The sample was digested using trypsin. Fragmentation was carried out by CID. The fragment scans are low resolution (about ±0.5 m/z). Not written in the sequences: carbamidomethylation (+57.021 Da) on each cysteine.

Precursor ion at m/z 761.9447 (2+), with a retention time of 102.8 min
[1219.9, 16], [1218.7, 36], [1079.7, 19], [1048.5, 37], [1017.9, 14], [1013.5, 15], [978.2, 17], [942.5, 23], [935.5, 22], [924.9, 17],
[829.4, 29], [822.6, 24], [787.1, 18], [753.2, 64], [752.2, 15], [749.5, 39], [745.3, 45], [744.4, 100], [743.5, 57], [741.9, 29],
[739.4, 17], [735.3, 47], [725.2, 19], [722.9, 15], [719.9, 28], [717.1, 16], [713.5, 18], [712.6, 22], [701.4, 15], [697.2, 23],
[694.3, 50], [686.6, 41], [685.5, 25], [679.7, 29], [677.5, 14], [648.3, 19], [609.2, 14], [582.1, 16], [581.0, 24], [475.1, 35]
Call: PATPTIIGALLGLGTQ
Probability: 0.80
Other contenders: anything else 0.20
Explained peaks: y5 = 475.1 | y7 = 701.4 | y9 = 829.4 | y10 = 942.5 | b7 = 694.3 | b10 = 935.5 | b11 = 1048.5 | b13 = 1218.7 | precursor-H2O²⁺ = 753.2